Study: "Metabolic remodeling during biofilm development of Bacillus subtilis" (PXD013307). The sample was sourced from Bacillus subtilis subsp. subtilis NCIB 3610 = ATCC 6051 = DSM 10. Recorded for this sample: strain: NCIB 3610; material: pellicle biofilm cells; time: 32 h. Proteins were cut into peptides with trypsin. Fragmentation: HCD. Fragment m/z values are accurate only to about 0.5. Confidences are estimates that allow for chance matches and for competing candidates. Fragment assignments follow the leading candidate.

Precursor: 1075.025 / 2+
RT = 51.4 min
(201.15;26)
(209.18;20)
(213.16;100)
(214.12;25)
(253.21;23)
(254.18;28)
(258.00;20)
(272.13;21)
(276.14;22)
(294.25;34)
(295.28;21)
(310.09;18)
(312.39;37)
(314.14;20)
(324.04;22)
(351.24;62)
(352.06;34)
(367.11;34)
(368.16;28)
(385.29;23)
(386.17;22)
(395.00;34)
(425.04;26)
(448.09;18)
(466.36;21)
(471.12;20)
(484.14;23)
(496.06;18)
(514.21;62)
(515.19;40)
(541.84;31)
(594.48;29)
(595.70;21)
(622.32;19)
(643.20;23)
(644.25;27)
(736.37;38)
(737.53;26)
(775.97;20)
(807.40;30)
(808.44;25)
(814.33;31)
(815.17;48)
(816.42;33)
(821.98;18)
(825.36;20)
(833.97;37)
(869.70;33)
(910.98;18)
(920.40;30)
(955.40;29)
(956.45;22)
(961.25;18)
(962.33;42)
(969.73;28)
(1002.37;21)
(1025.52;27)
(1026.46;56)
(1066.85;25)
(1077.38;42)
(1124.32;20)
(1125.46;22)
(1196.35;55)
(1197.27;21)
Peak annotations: 294.25 (y2+ +FK) | 351.24 (y3+ +G) | 514.21 (y4+ +Y) | 643.20 (y5+ +E) | 814.33 (y7+ +GN) | 213.16 (b2+ +VL) | 312.39 (b3+ +V) | 736.37 (b7+) | 807.40 (b8+ +A) | 1025.52 (b10+ +FA) | 276.14 (y2-H2O+) | 466.36 (b5-H2O+) | 385.29 (a4+)
Match: VLVTAHDAFAYFGNEYGFK
Assignment confidence: 0.99
Modifications: none | Calculated monoisotopic mass: 2148.0316 Da | Matched intensity: 27% | Cleavages seen: 10 of 18 | From protein: Manganese-binding lipoprotein MntA (mntA, O34385) | Location: 193-211 | Taxon: Bacillus subtilis | Neutral mass: 2148.035 Da | Order not shown by the fragments: V1-L2, T4-D7, F9-A10, Y11-F12, G13-N14, F18-K19